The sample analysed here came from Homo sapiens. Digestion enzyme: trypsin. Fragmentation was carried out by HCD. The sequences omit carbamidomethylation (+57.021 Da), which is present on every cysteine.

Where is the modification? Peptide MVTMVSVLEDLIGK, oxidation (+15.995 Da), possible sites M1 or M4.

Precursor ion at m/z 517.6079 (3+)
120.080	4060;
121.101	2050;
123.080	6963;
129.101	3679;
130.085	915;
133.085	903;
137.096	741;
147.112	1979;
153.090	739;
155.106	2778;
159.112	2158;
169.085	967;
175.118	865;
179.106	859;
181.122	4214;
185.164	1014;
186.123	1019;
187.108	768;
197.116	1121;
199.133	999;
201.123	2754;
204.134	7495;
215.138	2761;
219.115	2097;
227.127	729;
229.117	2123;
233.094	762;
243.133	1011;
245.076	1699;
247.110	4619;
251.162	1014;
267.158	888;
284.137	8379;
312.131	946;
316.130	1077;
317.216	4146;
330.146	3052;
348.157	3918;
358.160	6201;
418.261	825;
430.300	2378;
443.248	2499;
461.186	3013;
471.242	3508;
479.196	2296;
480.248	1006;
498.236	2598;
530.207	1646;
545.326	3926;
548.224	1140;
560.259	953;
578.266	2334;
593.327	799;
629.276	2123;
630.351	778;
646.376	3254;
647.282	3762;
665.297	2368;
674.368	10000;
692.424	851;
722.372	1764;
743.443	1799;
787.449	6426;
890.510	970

Site assignment: M1 (M(+15.99)VTMVSVLEDLIGK). On the basis of b2 at 247.110 and b3 at 348.157, the site that fits is M1, not M4.

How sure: firm
Identified fragments: y1 +K (147.11), y2 +G (204.13), y3 +I (317.22), y3^2+ (159.11), y4 +L (430.30), y5 +D (545.33), y6 +E (674.37), y7 +L (787.45), b2 +M(+15.99)V (247.11), b3 +T (348.16), b4 +M (479.20), b5 +V (578.27), b6 +S (665.30), y1-H2O (129.10), y1-NH3 (130.09), y2-H2O (186.12), y2-NH3 (187.11), y11-H2O^2+ (593.33), b3-H2O (330.15), b4-H2O (461.19), b5-H2O (560.26), b6-H2O (647.28), a2 (219.12), int VT (201.12), int LE-CO (215.14), int DL (229.12), int TM (233.09), int LE (243.13), int ED (245.08), int LED (358.16), int LEDL (471.24)